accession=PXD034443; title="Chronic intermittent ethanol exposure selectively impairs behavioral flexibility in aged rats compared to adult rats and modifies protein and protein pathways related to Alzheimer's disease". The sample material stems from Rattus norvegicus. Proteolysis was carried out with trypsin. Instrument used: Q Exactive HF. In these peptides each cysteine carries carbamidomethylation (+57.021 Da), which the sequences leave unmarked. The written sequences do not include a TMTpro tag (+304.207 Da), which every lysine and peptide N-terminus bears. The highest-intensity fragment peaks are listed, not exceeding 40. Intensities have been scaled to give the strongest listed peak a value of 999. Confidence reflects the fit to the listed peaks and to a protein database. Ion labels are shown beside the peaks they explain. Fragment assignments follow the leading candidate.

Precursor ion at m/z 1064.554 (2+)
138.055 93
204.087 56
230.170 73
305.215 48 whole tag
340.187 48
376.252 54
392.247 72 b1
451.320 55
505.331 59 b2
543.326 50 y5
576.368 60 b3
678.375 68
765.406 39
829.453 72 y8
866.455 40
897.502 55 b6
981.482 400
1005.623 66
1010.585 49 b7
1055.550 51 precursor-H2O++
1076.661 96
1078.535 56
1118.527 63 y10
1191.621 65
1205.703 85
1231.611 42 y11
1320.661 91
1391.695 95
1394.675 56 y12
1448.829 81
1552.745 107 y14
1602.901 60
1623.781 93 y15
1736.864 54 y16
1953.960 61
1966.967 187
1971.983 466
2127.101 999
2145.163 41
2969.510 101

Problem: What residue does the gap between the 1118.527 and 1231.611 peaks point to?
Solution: The interval measures 113.084 and matches leucine or isoleucine (L/I), residue mass 113.084.

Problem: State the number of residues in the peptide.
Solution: 17 residues long.

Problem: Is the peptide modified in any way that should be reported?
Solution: Nope.

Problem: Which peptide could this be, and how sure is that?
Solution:
1. SLAGTYICEATNPIGTR (prob. 0.99)

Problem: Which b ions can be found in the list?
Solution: b1, b2, b3, b6 and b7.

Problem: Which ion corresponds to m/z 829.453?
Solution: Identity of m/z 829.453: y8 - the last 8 residues (ATNPIGTR), charge 1+.

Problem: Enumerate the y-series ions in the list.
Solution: y5, y8, y10, y11, y12, y14, y15 and y16.